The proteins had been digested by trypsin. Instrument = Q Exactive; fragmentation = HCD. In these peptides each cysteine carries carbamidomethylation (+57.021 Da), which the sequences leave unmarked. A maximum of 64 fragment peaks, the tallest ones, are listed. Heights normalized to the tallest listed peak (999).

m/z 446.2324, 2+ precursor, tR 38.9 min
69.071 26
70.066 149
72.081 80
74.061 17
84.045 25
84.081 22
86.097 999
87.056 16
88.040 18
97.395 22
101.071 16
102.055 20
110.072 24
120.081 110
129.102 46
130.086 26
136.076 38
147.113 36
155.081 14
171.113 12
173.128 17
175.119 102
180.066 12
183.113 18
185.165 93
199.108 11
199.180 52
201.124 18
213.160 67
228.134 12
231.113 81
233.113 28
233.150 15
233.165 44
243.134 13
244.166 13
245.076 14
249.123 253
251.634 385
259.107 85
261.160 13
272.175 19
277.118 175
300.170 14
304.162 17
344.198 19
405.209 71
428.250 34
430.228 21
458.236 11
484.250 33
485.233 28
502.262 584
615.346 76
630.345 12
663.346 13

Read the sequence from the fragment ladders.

For precursor m/z 446.2324 and charge 2+: neutral mass 890.450 Da.

y-ion series, C-terminus onward, starting at 19.018 (water plus a proton):
y1 175.119: +156.101 = R
y2 304.162: +129.043 = E
y3 405.209: +101.047 = T
y4 502.262: +97.053 = P
y5 615.346: +113.084 = L/I
The last y ion falls 276.11 short of MH+, which corresponds to a gap that fits E + F (order open)

The steps fix [276.11]LPTER, where a mass stands for residues that they leave open. Read L as L or I.

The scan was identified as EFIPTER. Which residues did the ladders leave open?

Gap 276.11 -> EF (276.111)
Peptide mass: 890.450 Da (calculated).

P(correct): 98%
Peak identities: 175.119 (y1); 304.162 (y2); 405.209 (y3); 502.262 (y4); 251.634 (y4²⁺); 615.346 (y5); 277.118 (b2); 484.250 (y4-H2O); 485.233 (y4-NH3); 259.107 (b2-H2O); 102.055 (a1); 249.123 (a2); 171.113 (internal PT-CO); 199.108 (internal PT); 233.165 (internal FI-CO); 261.160 (internal FI); 70.066 (imm P); 74.061 (imm T); 84.045 (imm E-H2O); 86.097 (imm L/I); 120.081 (imm F)